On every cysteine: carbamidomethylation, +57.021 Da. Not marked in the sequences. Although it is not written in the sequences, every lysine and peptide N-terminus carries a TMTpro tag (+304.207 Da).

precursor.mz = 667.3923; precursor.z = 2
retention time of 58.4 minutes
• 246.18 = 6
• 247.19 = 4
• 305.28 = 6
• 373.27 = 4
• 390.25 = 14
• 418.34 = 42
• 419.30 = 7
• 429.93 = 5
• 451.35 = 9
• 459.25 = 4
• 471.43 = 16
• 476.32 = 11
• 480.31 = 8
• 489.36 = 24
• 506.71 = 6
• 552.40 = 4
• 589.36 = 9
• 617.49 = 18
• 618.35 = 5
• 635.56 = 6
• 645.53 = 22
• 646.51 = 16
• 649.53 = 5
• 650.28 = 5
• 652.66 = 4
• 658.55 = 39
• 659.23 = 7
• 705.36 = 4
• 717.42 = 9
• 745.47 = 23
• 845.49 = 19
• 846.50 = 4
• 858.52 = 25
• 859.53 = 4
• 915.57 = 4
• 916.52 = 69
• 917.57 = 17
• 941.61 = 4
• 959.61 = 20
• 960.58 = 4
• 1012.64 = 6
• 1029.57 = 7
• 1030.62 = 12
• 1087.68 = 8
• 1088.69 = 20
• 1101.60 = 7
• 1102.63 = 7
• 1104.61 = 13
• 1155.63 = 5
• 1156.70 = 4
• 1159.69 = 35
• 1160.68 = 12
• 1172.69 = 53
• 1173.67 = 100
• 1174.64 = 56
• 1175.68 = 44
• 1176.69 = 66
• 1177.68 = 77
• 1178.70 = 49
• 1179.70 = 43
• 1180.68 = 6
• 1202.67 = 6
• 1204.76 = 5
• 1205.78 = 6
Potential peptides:
* LAQQLTAER (0.99)
Mods: only the fixed ones
Molecular formula: C51[13C]7H101N15[15N]2O18
Monoisotopic mass: 1332.7686 Da
Precursor error: +1.1 ppm
Intensity explained: 39%
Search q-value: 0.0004
Fragment assignments:
476.32,y4
589.36,y5
717.42,y6
845.49,y7
916.52,y8
418.34,b1
489.36,b2
617.49,b3
745.47,b4
858.52,b5
959.61,b6
1030.62,b7
1159.69,b8
459.25,y4-NH3
471.43,b2-H2O
941.61,b6-H2O
1012.64,b7-H2O
390.25,a1
658.55,p-H2O++
419.30,b1 13C
618.35,b3 13C
846.50,y7 13C
859.53,b5 13C
917.57,y8 13C
960.58,b6 13C
1160.68,b8 13C

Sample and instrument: Taxon: Rattus norvegicus. Protein digestion was performed with trypsin. Fragmentation by CID; spectra measured on Orbitrap Fusion Lumos. Fragment masses are of low resolution, good to about 0.5 m/z.